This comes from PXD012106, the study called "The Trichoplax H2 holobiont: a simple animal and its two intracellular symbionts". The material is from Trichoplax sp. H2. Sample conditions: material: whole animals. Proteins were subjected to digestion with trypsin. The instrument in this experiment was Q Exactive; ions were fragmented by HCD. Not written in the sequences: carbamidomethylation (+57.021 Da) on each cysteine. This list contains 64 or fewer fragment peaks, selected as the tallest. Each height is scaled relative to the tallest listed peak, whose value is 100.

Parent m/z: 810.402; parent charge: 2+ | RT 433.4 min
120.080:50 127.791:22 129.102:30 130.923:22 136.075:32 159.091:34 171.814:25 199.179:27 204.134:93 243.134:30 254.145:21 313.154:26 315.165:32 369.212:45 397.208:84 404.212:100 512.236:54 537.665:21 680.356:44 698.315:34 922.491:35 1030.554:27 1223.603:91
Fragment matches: y2 204.134, y4 404.212, y6 680.356, y8 922.491, y10 1223.603, b4 397.208, b5 512.236, b6 698.315, y1-H2O 129.102, y3-H2O 315.165, a4 369.212, internal IE 243.134, immonium Y 136.075, immonium W 159.091
Peptide candidates:
1) [Gln->pyro-Glu]-QSVVDWIEYIAEGK (prob. 0.90)
Calculated mass: 1618.7879 Da
Matched intensity: 75%
Backbone bonds with an ion: 6 of 13
Protein match: UDP-glucuronosyltransferase (TRIADDRAFT_30812, B3S845)
Location: 430-443
Stretches of unproven order: Q1-V4, I7-E8, Y9-I10, A11-E12, G13-K14